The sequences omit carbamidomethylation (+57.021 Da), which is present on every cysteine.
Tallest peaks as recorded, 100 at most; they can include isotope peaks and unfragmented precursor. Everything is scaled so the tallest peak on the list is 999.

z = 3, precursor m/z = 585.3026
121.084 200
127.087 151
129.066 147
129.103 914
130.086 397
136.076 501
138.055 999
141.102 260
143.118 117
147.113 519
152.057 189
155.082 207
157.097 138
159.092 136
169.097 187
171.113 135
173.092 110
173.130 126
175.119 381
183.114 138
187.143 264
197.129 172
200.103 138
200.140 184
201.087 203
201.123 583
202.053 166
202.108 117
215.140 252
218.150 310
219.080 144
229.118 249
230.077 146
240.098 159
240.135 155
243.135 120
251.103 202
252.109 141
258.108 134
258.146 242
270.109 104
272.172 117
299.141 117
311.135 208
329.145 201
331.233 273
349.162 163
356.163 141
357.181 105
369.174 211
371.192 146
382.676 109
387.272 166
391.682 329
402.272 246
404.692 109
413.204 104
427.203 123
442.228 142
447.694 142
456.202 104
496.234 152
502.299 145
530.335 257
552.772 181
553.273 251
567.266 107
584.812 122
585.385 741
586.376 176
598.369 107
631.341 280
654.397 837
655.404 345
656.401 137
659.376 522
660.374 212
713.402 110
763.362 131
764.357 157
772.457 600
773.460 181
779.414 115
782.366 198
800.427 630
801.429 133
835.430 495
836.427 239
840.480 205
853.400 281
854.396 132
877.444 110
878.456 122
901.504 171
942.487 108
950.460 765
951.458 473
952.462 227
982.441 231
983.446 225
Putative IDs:
1) APGGHFTNAEIEQALAK 99%
Modified residues: none
Calculated monoisotopic mass: 1752.8795 Da
Error: +3.7 ppm
Explained intensity: 37%
Protein match: Alanine--glyoxylate aminotransferase (agxtb, Q6PHK4)
Residues: 159-175
Precursor neutral mass: 1752.886 Da
Fragment annotation: 129.103 = y1-H2O | 130.086 = y1-NH3 | 141.102 = a2 | 147.113 = y1 | 169.097 = b2 | 200.140 = y2-H2O | 201.123 = y2-NH3 | 218.150 = y2 | 252.109 = internal GGH | 311.135 = internal EQA-H2O | 329.145 = internal EQA | 331.233 = y3 | 349.162 = internal PGGH | 371.192 = internal IEQ | 382.676 = b8-H2O++ | 391.682 = b8++ | 402.272 = y4 | 427.203 = b9++ | 442.228 = internal IEQA | 496.234 = internal PGGHF | 530.335 = y5 | 567.266 = b6 | 659.376 = y6 | 660.374 = y6 M+1 | 764.357 = b8-H2O | 772.457 = y7 | 773.460 = y7 M+1 | 782.366 = b8 | 853.400 = b9 | 854.396 = b9 M+1 | 877.444 = precursor++ | 901.504 = y8 | 982.441 = b10 | 983.446 = b10 M+1
Likely co-fragmented peptide: AM[+15.9949]DGFEDVIR (2+), giving 175.119 = y1 | 219.080 = b2 | 387.272 = y3 | 502.299 = y4 | 631.341 = y5 | 835.430 = y7 | 950.460 = y8

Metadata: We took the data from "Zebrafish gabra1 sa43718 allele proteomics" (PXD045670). Species sampled: Danio rerio. Experimental condition: material: whole brain homogenate. Cleavage enzyme: trypsin. Data acquired on Q Exactive.